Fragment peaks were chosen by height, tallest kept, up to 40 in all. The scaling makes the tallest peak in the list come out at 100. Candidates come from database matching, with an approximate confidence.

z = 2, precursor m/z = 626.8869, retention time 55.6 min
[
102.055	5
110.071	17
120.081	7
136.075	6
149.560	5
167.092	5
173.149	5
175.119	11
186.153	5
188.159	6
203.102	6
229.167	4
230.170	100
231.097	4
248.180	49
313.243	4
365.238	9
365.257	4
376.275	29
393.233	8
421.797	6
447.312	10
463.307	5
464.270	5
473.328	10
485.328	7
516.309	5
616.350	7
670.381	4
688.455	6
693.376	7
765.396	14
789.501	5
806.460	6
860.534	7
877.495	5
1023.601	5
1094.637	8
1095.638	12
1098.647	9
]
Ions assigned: y1 +K[TMT6plex] = 376.275, y2 +A = 447.312, y5 +GAL = 688.455, y6 +T = 789.501, y7 +A = 860.534, b1 +[TMT6plex]-Y = 393.233, b2 +A = 464.270, b5 +TGA = 693.376, b6 +L = 806.460, b7 +A = 877.495, a1 = 365.238, imm Y = 136.075, intact tag = 230.170
Possible sequences: {"[TMT6plex]-YATGALAK[TMT6plex]": "99%"}
Modifications: a TMT 6/10/11-plex tag on the N-terminus and a TMT 6/10/11-plex tag on K8; Matched intensity: 47%; Bonds covered: 6 of 7; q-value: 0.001; Neutral mass: 1251.759 Da; Order not shown by the fragments: G4-A5

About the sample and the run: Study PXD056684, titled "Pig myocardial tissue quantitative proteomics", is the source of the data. The sample derives from Sus scrofa domesticus. Experimental condition: strain: Large White; material: myocardial tissue. Proteins were digested with trypsin. The peptide ions were fragmented by HCD; the mass spectrometer was Orbitrap Fusion.